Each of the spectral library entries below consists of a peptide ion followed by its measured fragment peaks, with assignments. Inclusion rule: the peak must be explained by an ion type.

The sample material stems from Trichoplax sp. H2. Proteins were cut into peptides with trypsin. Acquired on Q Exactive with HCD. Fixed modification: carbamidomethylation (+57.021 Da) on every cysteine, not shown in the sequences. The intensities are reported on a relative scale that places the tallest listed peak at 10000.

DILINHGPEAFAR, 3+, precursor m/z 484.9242
(70.066,1559)(Imm-P) (84.045,615)(Imm-E-18) (86.097,10000)(Imm-L/I)
(87.056,289)(Imm-N) (88.040,509)(a1) (102.055,293)(Imm-E)
(110.071,1449)(Imm-H) (120.081,2345)(Imm-F) (175.119,889)(y1)
(201.123,7192)(a2) (229.117,1208)(b2) (252.108,706)(internal-NH)
(442.721,828)(y8(2+)) (499.742,530)(y9(2+)) (612.827,227)(y11(2+))
(690.354,600)(y6) (747.375,623)(y7)
Certainty: 99%

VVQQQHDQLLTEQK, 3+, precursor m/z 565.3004
(129.102,2825)(y1-18) (130.086,938)(y1-17) (147.113,1572)(y1)
(171.149,10000)(a2) (199.144,2490)(b2) (228.134,650)(internal-VQ)
(231.098,331)(internal-TE) (257.124,369)(internal-QQ) (257.160,1302)(y2-18)
(258.144,1503)(y2-17) (275.171,1454)(y2) (386.203,940)(y3-18)
(404.214,349)(y3) (505.264,1644)(y4) (618.345,1201)(y5)
(675.341,927)(y11-18(2+)) (675.838,971)(y11-17(2+)) (739.372,1443)(y12-18(2+))
(739.867,4285)(y12-17(2+)) (797.911,762)(y13(2+)) (798.413,1060)(y13(2+) 13C)
(859.485,364)(y7) (1111.574,359)(y9)
Certainty: 99%

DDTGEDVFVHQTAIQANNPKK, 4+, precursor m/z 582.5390
(203.066,7387)(a2) (231.061,10000)(b2) (302.098,2804)(internal-GED)
(372.260,5256)(y3) (391.714,1639)(y7-17(2+)) (486.305,1525)(y4)
(600.344,2791)(y5) (671.384,9703)(y6) (675.364,3014)(y12(2+))
(724.902,2580)(y13(2+)) (782.416,4878)(y7-17) (798.433,5026)(y14(2+))
(799.440,8545)(y7) (905.486,2775)(y16(2+))
Certainty: 99%